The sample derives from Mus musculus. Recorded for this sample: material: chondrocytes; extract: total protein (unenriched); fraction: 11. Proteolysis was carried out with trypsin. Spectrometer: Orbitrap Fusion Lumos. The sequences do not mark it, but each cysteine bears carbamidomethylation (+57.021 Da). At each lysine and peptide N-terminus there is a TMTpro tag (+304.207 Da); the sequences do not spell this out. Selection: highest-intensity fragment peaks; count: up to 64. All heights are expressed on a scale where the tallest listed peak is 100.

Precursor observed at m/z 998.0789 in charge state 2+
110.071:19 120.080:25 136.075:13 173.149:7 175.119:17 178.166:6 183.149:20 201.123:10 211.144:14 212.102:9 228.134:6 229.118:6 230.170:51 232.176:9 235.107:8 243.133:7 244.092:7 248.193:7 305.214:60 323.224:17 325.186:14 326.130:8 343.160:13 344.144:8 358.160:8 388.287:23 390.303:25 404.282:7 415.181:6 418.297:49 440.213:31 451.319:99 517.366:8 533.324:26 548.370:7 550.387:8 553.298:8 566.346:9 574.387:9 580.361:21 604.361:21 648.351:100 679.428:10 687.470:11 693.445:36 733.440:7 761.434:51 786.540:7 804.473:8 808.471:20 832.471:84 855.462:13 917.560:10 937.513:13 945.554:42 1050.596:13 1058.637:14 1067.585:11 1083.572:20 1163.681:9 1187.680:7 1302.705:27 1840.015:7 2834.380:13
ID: LDDLALLEDLEK
Reliability: secure, 99%
Mods: only the fixed ones; Molecular formula: C77[13C]14H153N15[15N]4O29; Precursor mass error: -0.0 ppm; Share of listed intensity explained: 61%; Backbone bonds with an ion: 11 of 11; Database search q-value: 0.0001
Marked peaks:
110.071 19 none
120.080 25 none
136.075 13 none
173.149 7 none
175.119 17 none
178.166 6 none
183.149 20 none
201.123 10 internal DL-CO
211.144 14 none
212.102 9 none
228.134 6 none
229.118 6 internal DL
230.170 51 none
232.176 9 none
235.107 8 none
243.133 7 internal LE
244.092 7 none
248.193 7 none
305.214 60 tag ion
323.224 17 none
325.186 14 none
326.130 8 none
343.160 13 none
344.144 8 internal DDL
358.160 8 internal LED
388.287 23 none
390.303 25 a1
404.282 7 none
415.181 6 internal DDLA
418.297 49 b1
440.213 31 none
451.319 99 y1
517.366 8 none
533.324 26 b2
548.370 7 none
550.387 8 none
553.298 8 none
566.346 9 none
574.387 9 none
580.361 21 y2
604.361 21 none
648.351 100 b3
679.428 10 none
687.470 11 none
693.445 36 y3
733.440 7 a4
761.434 51 b4
786.540 7 none
804.473 8 a5
808.471 20 y4
832.471 84 b5
855.462 13 none
917.560 10 a6
937.513 13 y5
945.554 42 b6
1050.596 13 y6
1058.637 14 b7
1067.585 11 none
1083.572 20 none
1163.681 9 y7
1187.680 7 b8
1302.705 27 b9
1840.015 7 none
2834.380 13 none